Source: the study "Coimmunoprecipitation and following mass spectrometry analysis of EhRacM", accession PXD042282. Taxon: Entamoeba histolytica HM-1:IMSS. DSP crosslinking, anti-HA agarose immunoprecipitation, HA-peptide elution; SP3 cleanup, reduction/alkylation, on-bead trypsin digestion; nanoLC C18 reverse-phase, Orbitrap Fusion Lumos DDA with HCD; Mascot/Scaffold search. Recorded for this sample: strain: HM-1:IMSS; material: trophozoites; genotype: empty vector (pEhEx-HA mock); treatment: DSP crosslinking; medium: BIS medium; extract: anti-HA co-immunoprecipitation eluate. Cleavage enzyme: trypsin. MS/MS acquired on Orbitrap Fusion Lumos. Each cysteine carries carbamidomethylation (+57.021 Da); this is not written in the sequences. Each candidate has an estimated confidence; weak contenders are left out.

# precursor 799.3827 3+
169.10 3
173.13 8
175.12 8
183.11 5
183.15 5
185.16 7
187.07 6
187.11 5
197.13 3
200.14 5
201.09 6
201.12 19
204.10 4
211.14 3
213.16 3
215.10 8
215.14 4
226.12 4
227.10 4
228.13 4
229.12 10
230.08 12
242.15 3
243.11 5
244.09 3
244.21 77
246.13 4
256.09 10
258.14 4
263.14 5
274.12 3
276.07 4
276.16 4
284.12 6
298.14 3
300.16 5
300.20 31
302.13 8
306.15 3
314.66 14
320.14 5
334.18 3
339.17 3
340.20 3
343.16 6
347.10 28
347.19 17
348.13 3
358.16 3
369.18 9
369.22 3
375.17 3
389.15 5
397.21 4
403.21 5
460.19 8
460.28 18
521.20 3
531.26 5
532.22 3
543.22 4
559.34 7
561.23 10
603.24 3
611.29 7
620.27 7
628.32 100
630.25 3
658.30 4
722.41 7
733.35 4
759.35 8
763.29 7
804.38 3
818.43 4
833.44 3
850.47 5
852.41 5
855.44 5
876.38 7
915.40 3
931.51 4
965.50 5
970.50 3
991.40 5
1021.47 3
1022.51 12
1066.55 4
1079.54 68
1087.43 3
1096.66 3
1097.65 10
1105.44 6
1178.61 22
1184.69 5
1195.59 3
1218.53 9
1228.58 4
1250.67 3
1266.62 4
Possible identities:
  DACLTSDIDNLVGGDQYVIAEK [99%]
PTMs: only the fixed ones
Molecular formula: C101H162N26O39S
Intensity explained: 34%
Bond coverage: 17 of 21
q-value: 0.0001
Neutral mass: 2395.126 Da
Stretches of unproven order: D1-A2, S6-D7, G14-D15, E21-K22
Peak assignments: y(10) (1079.54), b(3) (347.10), y(11) (1178.61), y(4) (460.28), y(3) (347.19), int. GGD (230.08), y(9) (1022.51), b(5) (561.23), b(11) (1218.53), b(4) (460.19), y(5) (559.34), b(7) (763.29), y(6) (722.41), b(8) (876.38), b(2) (187.07), b(10) (1105.44), int. IDN (343.16), y(7) (850.47), b(9) (991.40), y(10)-H2O^2 (531.26), y(2) (276.16), y(2)-H2O (258.14), b(5)-H2O (543.22), y(7)-NH3 (833.44), b(6)-H2O (630.25), int. CLT (375.17), b(10)-H2O (1087.43)